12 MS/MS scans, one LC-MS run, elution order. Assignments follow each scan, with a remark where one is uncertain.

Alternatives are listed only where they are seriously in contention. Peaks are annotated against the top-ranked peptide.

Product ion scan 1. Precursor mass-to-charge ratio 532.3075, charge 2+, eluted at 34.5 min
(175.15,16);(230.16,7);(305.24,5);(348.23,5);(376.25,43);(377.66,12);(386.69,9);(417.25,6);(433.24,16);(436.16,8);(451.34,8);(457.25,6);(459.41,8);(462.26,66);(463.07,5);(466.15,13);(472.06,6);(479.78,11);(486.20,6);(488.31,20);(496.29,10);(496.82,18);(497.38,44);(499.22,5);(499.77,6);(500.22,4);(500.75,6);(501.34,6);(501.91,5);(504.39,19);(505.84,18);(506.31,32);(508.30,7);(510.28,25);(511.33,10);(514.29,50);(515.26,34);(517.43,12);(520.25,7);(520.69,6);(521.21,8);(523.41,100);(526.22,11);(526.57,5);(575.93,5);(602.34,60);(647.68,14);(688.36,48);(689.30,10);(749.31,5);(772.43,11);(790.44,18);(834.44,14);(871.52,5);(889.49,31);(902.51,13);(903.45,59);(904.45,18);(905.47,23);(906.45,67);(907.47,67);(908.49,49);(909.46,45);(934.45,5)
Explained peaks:
175.15: y1 +R
462.26: y4 +STV
688.36: y6 +PE
376.25: b1 +(tmtpro)-A
602.34: b3 +PE
790.44: b5 +ST
889.49: b6 +V
772.43: b5-H2O
871.52: b6-H2O
348.23: a1
523.41: prec-H2O^2
463.07: y4 13C
Proposed sequence: (tmtpro)-APESTVR
Est. probability: 75%
Also possible: none of these (25%)

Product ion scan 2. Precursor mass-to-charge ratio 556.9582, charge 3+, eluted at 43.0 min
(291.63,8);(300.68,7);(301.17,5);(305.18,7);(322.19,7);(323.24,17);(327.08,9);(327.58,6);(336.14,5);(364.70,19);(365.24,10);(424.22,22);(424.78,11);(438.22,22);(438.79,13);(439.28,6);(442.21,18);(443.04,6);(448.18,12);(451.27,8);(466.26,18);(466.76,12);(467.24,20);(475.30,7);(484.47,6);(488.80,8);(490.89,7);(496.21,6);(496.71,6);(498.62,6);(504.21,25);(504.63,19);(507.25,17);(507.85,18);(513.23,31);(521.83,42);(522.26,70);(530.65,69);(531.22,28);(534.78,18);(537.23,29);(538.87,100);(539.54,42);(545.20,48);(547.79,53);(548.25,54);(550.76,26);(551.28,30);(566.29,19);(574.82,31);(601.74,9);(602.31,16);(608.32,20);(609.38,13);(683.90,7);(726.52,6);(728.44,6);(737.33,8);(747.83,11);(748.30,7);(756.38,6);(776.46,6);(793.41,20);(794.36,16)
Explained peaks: none
Proposed sequence: none found

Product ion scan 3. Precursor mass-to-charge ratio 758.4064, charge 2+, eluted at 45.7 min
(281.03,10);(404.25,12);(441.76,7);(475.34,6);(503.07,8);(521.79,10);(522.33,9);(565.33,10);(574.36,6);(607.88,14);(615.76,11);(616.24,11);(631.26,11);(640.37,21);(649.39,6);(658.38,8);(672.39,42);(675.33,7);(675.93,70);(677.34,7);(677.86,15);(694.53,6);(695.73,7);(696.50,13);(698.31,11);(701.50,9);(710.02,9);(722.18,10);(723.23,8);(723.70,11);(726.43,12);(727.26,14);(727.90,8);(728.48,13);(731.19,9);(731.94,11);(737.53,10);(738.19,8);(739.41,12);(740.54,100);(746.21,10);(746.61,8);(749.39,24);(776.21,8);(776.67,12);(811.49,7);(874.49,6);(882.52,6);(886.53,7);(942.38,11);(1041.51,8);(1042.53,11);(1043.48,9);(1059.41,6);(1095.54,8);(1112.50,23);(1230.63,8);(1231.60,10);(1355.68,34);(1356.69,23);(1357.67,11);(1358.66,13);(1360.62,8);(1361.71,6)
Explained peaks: none
Proposed sequence: none found

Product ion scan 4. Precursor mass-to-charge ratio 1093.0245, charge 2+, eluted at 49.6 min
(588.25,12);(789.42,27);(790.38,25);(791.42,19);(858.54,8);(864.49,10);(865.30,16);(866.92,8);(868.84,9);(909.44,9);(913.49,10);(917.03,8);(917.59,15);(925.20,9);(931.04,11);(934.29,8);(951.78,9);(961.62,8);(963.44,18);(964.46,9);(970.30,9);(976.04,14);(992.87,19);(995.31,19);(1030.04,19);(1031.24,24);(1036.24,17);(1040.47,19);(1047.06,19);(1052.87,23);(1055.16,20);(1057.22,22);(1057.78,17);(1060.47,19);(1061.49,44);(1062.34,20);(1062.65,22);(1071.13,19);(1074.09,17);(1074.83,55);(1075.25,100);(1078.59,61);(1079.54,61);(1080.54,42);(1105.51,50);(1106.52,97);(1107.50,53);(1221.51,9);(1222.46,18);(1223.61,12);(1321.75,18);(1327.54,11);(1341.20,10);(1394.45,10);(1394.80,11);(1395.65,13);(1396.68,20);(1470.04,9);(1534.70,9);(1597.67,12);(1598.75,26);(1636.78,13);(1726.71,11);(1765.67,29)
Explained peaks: none
Proposed sequence: unidentified

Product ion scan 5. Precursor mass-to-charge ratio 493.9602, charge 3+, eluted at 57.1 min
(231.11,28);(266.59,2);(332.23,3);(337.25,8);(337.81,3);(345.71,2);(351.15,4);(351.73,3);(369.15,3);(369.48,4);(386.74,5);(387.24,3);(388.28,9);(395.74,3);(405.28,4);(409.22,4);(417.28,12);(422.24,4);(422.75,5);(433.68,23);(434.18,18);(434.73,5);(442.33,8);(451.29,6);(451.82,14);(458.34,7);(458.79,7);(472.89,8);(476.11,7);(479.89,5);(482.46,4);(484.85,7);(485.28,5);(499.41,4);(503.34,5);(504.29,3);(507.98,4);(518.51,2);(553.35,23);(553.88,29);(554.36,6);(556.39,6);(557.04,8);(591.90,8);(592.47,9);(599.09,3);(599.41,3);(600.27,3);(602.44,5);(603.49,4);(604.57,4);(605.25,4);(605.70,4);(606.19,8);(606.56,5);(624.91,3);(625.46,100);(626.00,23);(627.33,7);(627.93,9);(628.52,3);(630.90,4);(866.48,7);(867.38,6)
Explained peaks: none
Proposed sequence: none found

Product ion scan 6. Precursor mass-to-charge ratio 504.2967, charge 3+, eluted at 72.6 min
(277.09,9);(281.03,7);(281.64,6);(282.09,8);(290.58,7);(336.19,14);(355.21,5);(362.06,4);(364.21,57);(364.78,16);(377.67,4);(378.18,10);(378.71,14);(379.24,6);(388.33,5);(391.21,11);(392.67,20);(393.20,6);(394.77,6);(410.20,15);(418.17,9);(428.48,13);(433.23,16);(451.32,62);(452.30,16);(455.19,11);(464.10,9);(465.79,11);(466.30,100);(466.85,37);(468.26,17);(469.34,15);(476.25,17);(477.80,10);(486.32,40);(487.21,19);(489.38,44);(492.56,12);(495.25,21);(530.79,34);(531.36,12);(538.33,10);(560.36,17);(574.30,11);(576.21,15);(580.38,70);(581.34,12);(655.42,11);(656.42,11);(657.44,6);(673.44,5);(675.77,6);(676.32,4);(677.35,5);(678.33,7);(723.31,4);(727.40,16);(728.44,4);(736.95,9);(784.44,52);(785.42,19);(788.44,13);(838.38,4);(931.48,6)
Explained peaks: none
Proposed sequence: no confident match

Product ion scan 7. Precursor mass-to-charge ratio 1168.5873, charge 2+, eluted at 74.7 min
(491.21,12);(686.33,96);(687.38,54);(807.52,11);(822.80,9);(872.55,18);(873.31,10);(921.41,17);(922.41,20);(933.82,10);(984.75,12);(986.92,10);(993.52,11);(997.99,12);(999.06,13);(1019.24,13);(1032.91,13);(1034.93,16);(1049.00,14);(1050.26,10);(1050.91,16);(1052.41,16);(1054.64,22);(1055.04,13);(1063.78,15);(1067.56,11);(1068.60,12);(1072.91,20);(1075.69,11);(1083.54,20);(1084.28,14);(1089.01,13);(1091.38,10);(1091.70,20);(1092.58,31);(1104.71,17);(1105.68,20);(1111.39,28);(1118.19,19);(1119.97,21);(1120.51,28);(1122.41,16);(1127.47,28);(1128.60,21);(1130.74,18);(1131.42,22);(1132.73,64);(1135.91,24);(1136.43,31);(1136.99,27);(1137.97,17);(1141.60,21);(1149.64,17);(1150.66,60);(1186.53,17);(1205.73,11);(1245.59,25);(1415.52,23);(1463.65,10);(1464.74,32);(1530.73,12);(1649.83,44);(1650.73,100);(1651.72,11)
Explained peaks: none
Proposed sequence: none found

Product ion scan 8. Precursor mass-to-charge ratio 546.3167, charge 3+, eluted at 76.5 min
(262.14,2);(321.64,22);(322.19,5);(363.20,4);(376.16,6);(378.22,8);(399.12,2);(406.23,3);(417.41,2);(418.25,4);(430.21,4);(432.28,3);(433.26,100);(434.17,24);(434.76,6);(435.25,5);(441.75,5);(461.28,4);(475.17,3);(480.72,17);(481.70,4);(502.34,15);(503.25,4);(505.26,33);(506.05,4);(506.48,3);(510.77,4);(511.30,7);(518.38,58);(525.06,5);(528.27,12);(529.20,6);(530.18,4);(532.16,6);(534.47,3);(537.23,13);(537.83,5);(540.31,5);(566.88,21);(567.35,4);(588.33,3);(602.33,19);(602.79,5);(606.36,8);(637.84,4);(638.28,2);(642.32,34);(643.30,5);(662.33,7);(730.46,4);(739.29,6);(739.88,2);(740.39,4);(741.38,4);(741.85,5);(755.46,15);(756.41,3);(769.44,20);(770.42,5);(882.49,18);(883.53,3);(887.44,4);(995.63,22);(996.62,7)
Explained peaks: none
Proposed sequence: no reliable match

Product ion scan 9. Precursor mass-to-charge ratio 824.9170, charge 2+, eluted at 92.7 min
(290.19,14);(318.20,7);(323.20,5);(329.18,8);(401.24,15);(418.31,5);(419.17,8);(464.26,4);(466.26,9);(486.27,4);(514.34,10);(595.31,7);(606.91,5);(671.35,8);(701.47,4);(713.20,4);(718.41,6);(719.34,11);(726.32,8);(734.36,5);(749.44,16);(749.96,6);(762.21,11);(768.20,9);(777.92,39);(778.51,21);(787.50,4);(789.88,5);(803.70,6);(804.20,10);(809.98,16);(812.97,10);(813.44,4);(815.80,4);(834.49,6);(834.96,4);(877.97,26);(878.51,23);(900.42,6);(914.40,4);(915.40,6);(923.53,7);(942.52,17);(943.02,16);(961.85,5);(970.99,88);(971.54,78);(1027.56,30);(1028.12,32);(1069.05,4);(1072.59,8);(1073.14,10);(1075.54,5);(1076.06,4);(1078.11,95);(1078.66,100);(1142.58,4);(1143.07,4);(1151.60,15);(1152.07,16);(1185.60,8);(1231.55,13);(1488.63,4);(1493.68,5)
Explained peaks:
464.26: y4
290.19: y5^2 +D
726.32: y6 +F
1231.55: y10
418.31: b1 +(tmtpro)-I
923.53: b5
1185.60: b7 +FD
514.34: y9-H2O^2
Proposed sequence: (tmtpro)-IWGFDFDTTSR
Est. probability: 30%
Also possible: none of these (70%)

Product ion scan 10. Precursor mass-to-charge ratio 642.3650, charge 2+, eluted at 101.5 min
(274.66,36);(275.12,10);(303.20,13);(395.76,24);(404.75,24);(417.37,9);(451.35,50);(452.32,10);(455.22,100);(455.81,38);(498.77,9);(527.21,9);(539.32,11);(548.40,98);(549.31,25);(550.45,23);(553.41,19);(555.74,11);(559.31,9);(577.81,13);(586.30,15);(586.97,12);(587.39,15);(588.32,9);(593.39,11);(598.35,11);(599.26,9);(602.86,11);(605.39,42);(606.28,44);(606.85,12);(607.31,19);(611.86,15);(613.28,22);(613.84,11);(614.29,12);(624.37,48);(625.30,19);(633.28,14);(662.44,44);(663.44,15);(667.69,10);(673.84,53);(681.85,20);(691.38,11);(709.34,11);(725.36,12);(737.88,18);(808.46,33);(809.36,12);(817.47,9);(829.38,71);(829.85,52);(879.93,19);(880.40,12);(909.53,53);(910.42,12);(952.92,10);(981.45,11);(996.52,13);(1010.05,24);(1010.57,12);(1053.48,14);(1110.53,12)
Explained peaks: none
Proposed sequence: unknown

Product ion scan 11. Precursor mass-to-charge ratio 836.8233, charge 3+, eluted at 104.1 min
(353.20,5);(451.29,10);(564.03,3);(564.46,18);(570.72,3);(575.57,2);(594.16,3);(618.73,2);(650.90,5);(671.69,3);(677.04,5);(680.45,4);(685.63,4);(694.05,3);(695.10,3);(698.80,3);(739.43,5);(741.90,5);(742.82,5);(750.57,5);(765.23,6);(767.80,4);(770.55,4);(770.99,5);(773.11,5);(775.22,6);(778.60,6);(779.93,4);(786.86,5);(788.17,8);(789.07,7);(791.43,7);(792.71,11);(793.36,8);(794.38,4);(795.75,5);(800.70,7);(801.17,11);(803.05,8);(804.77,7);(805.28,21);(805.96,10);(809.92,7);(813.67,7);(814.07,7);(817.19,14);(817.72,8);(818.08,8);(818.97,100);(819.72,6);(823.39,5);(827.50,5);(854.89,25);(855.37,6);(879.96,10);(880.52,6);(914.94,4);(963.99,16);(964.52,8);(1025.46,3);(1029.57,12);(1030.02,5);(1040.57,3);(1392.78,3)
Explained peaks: none
Proposed sequence: none found

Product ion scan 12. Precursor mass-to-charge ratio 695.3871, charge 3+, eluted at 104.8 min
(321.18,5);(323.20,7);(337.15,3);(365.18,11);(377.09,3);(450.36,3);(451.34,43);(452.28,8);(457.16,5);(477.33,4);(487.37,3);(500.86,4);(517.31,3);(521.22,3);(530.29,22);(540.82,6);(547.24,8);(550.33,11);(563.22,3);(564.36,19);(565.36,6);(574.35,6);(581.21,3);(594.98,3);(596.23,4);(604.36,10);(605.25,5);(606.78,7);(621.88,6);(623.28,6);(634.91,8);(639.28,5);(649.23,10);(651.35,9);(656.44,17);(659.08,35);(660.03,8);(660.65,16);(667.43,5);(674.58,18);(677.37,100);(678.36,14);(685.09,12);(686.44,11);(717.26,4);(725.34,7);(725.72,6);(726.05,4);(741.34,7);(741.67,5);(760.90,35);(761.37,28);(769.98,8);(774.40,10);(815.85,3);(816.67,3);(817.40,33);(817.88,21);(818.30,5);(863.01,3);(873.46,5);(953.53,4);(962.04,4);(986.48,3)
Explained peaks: none
Proposed sequence: unidentified

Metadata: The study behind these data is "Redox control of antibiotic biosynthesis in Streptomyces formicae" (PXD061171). Sample source (organism): Streptomyces formicae. The study examines how the formicamycin biosynthetic gene cluster in Streptomyces formicae is regulated by its pathway-specific regulators, including the redox-sensitive MarR-family repressor ForJ. Whole-cell proteomics compared wild type with a forJ deletion mutant grown on solid medium, using TMT16plex multiplexing with high-pH reversed-phase fractionation. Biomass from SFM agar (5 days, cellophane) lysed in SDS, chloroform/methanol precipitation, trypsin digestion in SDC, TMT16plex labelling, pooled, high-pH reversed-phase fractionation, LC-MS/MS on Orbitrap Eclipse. The protease used was trypsin. Spectra were recorded on Orbitrap Eclipse using CID fragmentation. MS2 resolution: low (0.5 m/z tolerance).